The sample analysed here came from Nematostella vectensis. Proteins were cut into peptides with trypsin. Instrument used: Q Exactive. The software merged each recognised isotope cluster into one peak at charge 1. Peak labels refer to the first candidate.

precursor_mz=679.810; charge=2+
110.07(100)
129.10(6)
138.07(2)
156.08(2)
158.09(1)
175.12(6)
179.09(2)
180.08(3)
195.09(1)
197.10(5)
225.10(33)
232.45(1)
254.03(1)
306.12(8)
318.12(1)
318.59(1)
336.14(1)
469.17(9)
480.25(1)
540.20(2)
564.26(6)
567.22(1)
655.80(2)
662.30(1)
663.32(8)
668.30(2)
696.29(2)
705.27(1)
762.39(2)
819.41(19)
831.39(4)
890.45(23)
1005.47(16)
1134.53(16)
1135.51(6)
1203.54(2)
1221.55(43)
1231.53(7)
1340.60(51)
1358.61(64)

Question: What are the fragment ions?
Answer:
110.07  immonium H
158.09  y1-NH3
175.12  y1
197.10  a2
225.10  b2
469.17  b4
540.20  b5
564.26  y4
663.32  y5
668.30  a7
696.29  b7
762.39  y6
819.41  y7
890.45  y8
1005.47  y9
1134.53  y10
1203.54  y11-H2O
1221.55  y11
1358.61  prec

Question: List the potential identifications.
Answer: HSEDAGVVC(+57.02)QTR
Reliability: 0.99

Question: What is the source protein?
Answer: SRCR domain-containing protein (NEMVEDRAFT_v1g152446, A7TAJ1), residues 99 to 110 (shared; other genes: 1).